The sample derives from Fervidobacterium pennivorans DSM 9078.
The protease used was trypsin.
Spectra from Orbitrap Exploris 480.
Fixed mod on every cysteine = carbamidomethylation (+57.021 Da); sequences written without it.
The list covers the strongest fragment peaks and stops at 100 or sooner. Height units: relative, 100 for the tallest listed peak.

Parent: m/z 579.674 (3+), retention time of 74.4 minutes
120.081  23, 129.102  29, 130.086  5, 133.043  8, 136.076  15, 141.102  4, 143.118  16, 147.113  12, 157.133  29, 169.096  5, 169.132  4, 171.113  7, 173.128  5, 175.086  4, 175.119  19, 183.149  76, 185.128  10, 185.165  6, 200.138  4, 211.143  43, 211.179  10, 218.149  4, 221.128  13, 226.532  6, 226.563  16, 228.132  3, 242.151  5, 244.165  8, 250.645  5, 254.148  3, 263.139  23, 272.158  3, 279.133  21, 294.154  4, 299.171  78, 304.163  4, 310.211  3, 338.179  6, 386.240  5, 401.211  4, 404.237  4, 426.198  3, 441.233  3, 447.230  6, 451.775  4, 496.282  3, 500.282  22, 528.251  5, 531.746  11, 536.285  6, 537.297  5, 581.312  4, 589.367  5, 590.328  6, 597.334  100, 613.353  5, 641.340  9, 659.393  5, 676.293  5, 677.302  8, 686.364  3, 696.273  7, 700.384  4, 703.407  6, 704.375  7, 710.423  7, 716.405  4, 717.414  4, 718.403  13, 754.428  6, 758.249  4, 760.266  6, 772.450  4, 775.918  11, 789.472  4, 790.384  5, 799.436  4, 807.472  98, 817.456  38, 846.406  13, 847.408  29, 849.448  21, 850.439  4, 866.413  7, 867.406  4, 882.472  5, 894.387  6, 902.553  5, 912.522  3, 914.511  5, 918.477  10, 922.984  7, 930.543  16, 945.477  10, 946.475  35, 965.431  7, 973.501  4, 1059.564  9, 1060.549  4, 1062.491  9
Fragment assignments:
120.081 imm(F)
175.119 y1
228.132 int(IGG)
250.645 y4++
299.171 y5++
304.163 y2
386.240 b4
404.237 y7++
451.775 y8-H2O++
500.282 y4
590.328 b6
597.334 y5
703.407 b7
710.423 y6
717.414 y14-NH3++
807.472 y7
817.456 b9
902.553 y8-H2O
912.522 b10-H2O
930.543 b10
First choice: TGKVGFIGGIPIPPVER
Conf.: 0.99
PTMs: none
Molecular formula: C81H133N21O21
Calculated mass: 1735.9985 Da
Matched intensity: 37%
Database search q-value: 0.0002
Species: Fervidobacterium pennivorans
Neutral mass: 1736.000 Da
Order not shown by the fragments: T1-V4, G5-F6, P14-V15